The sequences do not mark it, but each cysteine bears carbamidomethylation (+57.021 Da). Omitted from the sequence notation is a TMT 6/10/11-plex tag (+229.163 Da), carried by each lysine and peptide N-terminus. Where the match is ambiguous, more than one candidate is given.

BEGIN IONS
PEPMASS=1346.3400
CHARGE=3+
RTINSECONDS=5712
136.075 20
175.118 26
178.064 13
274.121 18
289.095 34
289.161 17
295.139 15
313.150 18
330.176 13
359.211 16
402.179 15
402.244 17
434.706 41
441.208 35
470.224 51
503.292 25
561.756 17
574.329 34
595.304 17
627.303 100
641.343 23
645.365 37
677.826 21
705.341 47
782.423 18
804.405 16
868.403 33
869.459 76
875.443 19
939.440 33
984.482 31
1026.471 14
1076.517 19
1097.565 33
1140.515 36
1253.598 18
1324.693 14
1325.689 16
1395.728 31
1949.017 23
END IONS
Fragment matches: y1 = 175.118, y2 = 289.161, y3 = 402.244, y4 = 503.292, y5 = 574.329, y6 = 645.365, y7 = 782.423, y8 = 869.459, y9 = 984.482, y10 = 1097.565, y12 = 1324.693, y13 = 1395.728, y18 = 1949.017, b1 = 359.211, b4 = 705.341, b5 = 868.403, b6 = 939.440, b7 = 1026.471, b8 = 1140.515, b9 = 1253.598, b4-CH4SO = 641.343, b5-CH4SO = 804.405, b6-CH4SO = 875.443, b8-CH4SO = 1076.517, int. LC = 274.121, int. CQ = 289.095, int. PSQ-H2O = 295.139, int. PSQ = 313.150, int. LCQ = 402.179, int. PSQQ = 441.208, imm Y = 136.075, y12 isotope = 1325.689
Suggested sequence: EM[+15.9949]AQYASNITSVLCQFPSQQIANILDSHAATLNR, confident, 99%
Modified residues: oxidation on M2
Mass error: -0.1 ppm
Matched intensity: 75%
Backbone bonds with an ion: 20 of 33
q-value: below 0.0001
Source protein: Acetyl-CoA carboxylase 1 (Acaca, Q5SWU9)
Residues: 920-953

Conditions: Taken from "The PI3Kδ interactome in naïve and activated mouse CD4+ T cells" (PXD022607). The sample is from Mus musculus. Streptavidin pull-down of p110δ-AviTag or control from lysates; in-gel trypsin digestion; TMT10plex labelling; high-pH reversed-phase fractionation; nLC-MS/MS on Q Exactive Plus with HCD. Sample details: material: CD4+ T cell blasts; extract: streptavidin affinity purification; mixed: p110δ-AviTag vs control pull-down, unstimulated vs TCR-stimulated. The proteins had been digested by trypsin. These are HCD spectra acquired on Q Exactive Plus.